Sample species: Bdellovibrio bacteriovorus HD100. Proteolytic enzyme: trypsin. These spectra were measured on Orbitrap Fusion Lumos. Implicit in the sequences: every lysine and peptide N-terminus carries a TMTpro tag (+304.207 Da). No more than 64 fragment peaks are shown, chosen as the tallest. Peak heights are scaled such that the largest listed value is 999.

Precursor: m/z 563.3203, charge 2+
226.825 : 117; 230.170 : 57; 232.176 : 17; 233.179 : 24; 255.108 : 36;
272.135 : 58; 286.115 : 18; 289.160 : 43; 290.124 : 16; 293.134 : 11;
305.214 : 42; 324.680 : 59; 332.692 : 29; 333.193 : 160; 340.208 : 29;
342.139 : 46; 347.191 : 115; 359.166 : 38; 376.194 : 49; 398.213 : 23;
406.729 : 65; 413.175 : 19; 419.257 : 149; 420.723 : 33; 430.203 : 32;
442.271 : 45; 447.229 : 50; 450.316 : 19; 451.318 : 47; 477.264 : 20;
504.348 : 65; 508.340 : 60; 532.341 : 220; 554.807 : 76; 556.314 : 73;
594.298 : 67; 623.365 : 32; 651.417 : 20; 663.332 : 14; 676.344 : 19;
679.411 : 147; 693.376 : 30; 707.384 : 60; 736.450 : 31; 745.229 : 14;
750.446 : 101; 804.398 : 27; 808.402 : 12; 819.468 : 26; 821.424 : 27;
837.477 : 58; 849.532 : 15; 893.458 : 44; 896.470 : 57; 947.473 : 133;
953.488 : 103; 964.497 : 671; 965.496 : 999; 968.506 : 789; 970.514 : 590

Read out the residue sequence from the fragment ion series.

A precursor at m/z 563.3203 with charge 2+ means a neutral mass of 1124.626 Da.

y-ion series, C-terminus onward, starting at 19.018 (water plus a proton):
y2 289.160: +270.142 = a gap that could be N + R
y3 376.194: +87.034 = S
y4 447.229: +71.035 = A
y5 594.298: +147.069 = F
y6 707.384: +113.086 = L/I
MH+ minus the last y ion: 418.25 = N with the terminal +304.21

b ladder (N-terminus first), start = proton (1.007):
b1 419.257: +418.250 = N with the terminal +304.21
b2 532.341: +113.084 = L/I
b3 679.411: +147.070 = F
b4 750.446: +71.035 = A
b5 837.477: +87.031 = S
From the final b ion to the full peptide (MH+, water subtracted): 270.15 = a gap that could be N + R

Partial sequence: NLFAS(270.142 Da). Mass does not tell L from I, so L stands for either.

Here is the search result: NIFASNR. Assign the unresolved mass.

Gap 270.142 -> NR (270.144)
Its calculated mass is 1124.626 Da, and the precursor gives 1124.626.

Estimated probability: 99%
Peak annotations:
272.14: y2-NH3
289.16: y2
305.21: cleaved tag
359.17: y3-NH3
376.19: y3
419.26: b1
430.20: y4-NH3
447.23: y4
504.35: a2
532.34: b2
554.81: precursor-NH3^2
594.30: y5
651.42: a3
679.41: b3
707.38: y6
750.45: b4
819.47: b5-H2O
837.48: b5